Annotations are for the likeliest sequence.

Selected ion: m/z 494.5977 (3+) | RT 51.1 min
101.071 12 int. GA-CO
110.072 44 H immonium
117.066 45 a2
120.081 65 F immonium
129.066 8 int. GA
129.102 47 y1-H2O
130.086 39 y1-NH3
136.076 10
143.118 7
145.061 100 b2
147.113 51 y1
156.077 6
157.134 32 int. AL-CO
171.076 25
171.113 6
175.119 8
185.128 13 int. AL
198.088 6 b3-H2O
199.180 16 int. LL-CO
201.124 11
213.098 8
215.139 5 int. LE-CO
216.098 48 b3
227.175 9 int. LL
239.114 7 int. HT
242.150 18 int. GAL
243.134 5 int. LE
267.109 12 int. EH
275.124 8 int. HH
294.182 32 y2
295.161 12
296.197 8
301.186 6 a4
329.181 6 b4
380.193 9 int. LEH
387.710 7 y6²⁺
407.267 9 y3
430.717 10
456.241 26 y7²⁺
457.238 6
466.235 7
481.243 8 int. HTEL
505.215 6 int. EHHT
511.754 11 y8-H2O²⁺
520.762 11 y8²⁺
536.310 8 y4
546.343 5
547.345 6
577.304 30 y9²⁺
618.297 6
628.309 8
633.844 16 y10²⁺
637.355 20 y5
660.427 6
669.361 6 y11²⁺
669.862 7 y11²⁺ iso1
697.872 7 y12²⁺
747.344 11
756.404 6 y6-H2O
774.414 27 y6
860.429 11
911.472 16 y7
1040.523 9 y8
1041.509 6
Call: SGALLEHHTELFK
How sure: 99%
PTMs: none
Formula: C67H104N18O20
Calculated mass: 1480.7674 Da
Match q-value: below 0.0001
Protein match: adenylate kinase (CHLRE_12g519950v5, A0A2K3D425)

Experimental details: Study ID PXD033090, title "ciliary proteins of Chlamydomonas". The sample was obtained from Chlamydomonas reinhardtii. Recorded for this sample: strain: 21gr (CC-1690, mt+); genotype: wild type; material: cilia. Cleaved with trypsin. For these measurements the instrument was Q Exactive HF and fragmentation was done by HCD.